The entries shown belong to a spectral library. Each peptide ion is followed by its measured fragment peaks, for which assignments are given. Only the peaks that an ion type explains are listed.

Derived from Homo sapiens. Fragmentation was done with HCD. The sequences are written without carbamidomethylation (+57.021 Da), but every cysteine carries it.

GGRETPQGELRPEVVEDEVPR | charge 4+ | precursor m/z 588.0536
175.119 (0.157) = y1
201.123 (0.045) = EV-CO internal
226.119 (0.102) = PQ internal
229.120 (0.110) = EV internal
255.147 (0.137) = y2-NH3
272.173 (0.384) = y2
371.241 (0.303) = y3
473.250 (0.080) = a5
483.234 (0.080) = b5-H2O
500.286 (0.350) = y4
501.240 (0.516) = b5
591.308 (0.116) = b11^2
615.313 (0.682) = y5
695.842 (0.109) = b13-NH3^2
696.349 (0.128) = b13-NH3^2 13C
704.354 (0.983) = b13^2
719.394 (0.177) = y12^2
719.894 (0.189) = y12^2 13C
744.354 (0.593) = y6
753.890 (1.000) = b14^2
783.910 (0.074) = y13^2
794.913 (0.082) = b15-NH3^2
803.425 (0.557) = b15^2
812.423 (0.708) = y14^2
843.420 (0.104) = y7
859.431 (0.085) = b16-NH3^2
867.947 (0.218) = b16^2
876.452 (0.110) = y15^2
912.423 (0.067) = b9
925.468 (0.128) = b17^2
Certainty: 0.99

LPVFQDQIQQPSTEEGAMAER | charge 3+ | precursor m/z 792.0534
175.120 (0.058) = y1
185.093 (0.040) = PS internal
242.151 (0.073) = QI internal
257.125 (0.193) = QQ internal
304.163 (0.062) = y2
310.213 (0.052) = b3
370.210 (0.044) = QIQ internal
375.200 (0.102) = y3
488.215 (0.038) = y9-H2O^2
506.240 (0.141) = y4
544.228 (0.068) = PSTEE internal
577.275 (0.061) = y5
580.258 (0.083) = y11-H2O^2
585.341 (0.077) = b5
589.263 (0.889) = y11^2
601.250 (0.031) = PSTEEG internal
634.300 (0.328) = y6
644.288 (0.131) = y12-H2O^2
653.292 (0.096) = y12^2
700.372 (0.082) = b6
708.316 (0.042) = y13-H2O^2
708.814 (0.066) = y13-NH3^2
715.345 (0.035) = PVFQDQ internal
763.343 (0.259) = y7
786.049 (0.057) = precursor-H2O^3
828.428 (0.499) = b7
892.385 (0.201) = y8
924.489 (0.053) = b8-NH3
941.513 (0.450) = b8
993.435 (0.180) = y9
1052.549 (0.030) = b9-NH3
1069.571 (0.295) = b9
1080.464 (0.106) = y10
1159.509 (0.079) = y11-H2O
1177.520 (1.000) = y11
1180.596 (0.080) = b10-NH3
1197.631 (0.442) = b10
1288.559 (0.044) = y12-NH3
1305.581 (0.093) = y12
Certainty: 0.98

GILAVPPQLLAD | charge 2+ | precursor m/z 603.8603
134.045 (0.048) = y1
143.118 (0.119) = a2
157.134 (0.030) = LA-CO internal
171.113 (0.133) = b2
185.129 (0.094) = LA internal
195.114 (0.012) = PP internal
197.129 (0.023) = VP internal
199.181 (0.017) = IL-CO internal
205.082 (0.100) = y2
214.155 (0.014) = QL-CO internal
226.119 (0.045) = PQ internal
227.176 (0.024) = IL internal
242.150 (0.067) = QL internal
284.197 (0.431) = b3
318.167 (0.014) = y3
323.172 (0.166) = PPQ internal
327.240 (0.088) = a4
339.204 (0.070) = PQL internal
355.235 (0.399) = b4
426.309 (0.129) = a5
436.256 (0.248) = PPQL internal
452.288 (0.045) = PQLL internal
454.304 (0.096) = b5
523.322 (0.019) = PQLLA internal
549.341 (0.246) = PPQLL internal
620.378 (0.173) = PPQLLA internal
648.411 (0.029) = b7
656.364 (0.061) = y6
735.402 (0.024) = y7-H2O
753.416 (1.000) = y7
776.468 (0.046) = b8
852.486 (0.017) = y8
889.552 (0.052) = b9
1002.636 (0.011) = b10
Certainty: 0.99